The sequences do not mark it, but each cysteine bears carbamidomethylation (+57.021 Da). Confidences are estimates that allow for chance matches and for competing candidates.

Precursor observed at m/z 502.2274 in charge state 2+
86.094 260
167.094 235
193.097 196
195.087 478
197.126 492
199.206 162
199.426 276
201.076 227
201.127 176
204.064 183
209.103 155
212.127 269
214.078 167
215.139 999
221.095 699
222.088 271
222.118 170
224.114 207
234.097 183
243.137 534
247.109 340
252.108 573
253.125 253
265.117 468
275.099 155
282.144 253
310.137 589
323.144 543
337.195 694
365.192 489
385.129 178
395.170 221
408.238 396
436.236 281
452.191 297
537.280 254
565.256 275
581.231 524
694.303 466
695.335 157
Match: IGGHAEEYGA
Confidence: 45%
Measured neutral mass: 1002.440 Da
Fragment annotation: 310.137 = y(3) | 365.192 = b(4) | 436.236 = b(5) | 694.303 = b(7) | 408.238 = a(5) | 86.094 = imm L/I

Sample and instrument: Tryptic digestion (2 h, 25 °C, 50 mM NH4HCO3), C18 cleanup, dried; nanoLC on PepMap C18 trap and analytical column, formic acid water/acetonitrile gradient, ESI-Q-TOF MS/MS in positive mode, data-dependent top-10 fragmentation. Conditions of this sample: extract: tryptic peptide digest. Digestion protease: trypsin. MS instrument: timsTOF HT.